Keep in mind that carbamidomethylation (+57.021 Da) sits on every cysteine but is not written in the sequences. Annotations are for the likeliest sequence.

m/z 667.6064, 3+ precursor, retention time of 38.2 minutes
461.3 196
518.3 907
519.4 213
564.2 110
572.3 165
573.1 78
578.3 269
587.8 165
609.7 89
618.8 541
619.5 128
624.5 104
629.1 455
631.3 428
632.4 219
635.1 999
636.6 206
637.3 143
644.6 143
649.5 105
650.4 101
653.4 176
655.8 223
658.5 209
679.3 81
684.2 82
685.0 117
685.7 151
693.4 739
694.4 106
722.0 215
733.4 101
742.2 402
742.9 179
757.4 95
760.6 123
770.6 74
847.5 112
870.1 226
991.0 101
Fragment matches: 461.3 y4 | 518.3 y5 +G | 631.3 y6 +L | 760.6 y7 +E | 587.8 y11^2 | 685.7 b12^2 | 742.2 b13^2 +L | 770.6 b14^2 +G | 693.4 b13-H3PO4^2 | 733.4 b13-H2O^2 | 722.0 b14-H3PO4^2 | 757.4 b15-H3PO4^2 | 572.3 b11-H3PO4^2 or b5-H2O | 635.1 parent-H3PO4^3 | 519.4 y5 isotope | 632.4 y6 isotope
Best candidate: GLS(+79.97)DHAS(+79.97)LDGQELGAQSR
Confidence in the match: 0.90
Formula: C74H123N25O36P2
Theoretical neutral mass: 1999.8038 Da
Precursor error: -3.2 ppm
Explained intensity: 56%
Cleavages seen: 5 of 17
Residues whose order the peaks leave open: G1-S7, L8-Q11, A15-R18

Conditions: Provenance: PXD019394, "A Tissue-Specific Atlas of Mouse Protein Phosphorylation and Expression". Material from Mus musculus was analysed. Sample conditions: run type: fraction series; material: testis; extract: phosphopeptides, SCX-IMAC enrichment; fraction: 4. Peptides were produced with trypsin as the protease. Which instrument and fragmentation? LTQ Orbitrap and CID. Expect fragment mass errors of up to 0.5 m/z.